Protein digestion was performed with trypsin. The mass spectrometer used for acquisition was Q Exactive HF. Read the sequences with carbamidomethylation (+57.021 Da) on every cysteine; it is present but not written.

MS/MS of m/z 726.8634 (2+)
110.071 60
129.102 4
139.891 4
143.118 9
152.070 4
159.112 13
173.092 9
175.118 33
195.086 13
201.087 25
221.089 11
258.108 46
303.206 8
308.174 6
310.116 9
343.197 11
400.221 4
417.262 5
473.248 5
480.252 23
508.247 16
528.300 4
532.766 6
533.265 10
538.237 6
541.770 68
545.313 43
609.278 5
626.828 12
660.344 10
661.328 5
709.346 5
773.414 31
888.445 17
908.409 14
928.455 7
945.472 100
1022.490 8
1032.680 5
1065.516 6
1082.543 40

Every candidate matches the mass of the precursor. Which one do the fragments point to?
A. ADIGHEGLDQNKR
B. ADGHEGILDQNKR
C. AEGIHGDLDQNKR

The answer is AEGIHGDLDQNKR, option C.

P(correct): 0.99
Identified fragments:
175.118  y1
417.262  y3
545.313  y4
660.344  y5
773.414  y6
888.445  y7
945.472  y8
473.248  y8 2+
1082.543  y9
541.770  y9 2+
626.828  y11 2+
201.087  b2
258.108  b3
508.247  b5
908.409  b9
928.455  y8-NH3
1065.516  y9-NH3
532.766  y9-H2O 2+
533.265  y9-NH3 2+
173.092  a2
195.086  int. HG
310.116  int. HGD
110.071  Imm-H